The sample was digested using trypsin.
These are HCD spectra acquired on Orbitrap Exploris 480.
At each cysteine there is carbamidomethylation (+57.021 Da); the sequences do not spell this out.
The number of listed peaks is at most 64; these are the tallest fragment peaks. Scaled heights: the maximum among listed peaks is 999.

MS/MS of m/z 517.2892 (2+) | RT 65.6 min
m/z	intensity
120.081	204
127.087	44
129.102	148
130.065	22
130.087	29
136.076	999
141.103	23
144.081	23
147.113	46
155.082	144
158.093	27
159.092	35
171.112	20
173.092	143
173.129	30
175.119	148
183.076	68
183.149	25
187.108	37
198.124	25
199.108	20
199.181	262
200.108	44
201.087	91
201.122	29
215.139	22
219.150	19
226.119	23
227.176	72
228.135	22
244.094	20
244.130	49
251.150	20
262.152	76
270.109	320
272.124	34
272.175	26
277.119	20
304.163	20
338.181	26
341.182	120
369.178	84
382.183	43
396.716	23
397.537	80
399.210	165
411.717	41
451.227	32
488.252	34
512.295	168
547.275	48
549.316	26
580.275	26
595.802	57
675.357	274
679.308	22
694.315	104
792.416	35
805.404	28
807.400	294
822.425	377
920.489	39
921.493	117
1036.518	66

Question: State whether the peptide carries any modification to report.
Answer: Negative.

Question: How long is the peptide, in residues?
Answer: Residues: 8.

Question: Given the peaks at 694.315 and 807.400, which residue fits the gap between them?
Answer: The two peaks differ by 113.085; this matches leucine or isoleucine (L/I), residue mass 113.084.

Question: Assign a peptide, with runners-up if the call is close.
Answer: LILNEFER, confident, 99%

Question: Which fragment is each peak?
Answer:
- 807.400: y6
- 199.181: a2
- 120.081: imm. F
- 175.119: y1
- 694.315: y5
- 227.176: b2
- 920.489: y7
- 451.227: y3
- 158.093: y1-NH3
- 580.275: y4
- 304.163: y2

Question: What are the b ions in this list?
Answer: b2.

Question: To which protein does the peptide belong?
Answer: Beta subunit of fatty acid synthetase (FAS1_2, A0ABP0B1J6, Sporothrix eucalyptigena), residues 104 to 111 (shared; other genes: 2).

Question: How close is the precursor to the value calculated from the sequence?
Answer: The calculated m/z comes out at 517.2875, for an error of +3.3 ppm.

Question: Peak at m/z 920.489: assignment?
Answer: The identity of the m/z 920.489 peak is y7: the last 7 residues (ILNEFER), charge 1+.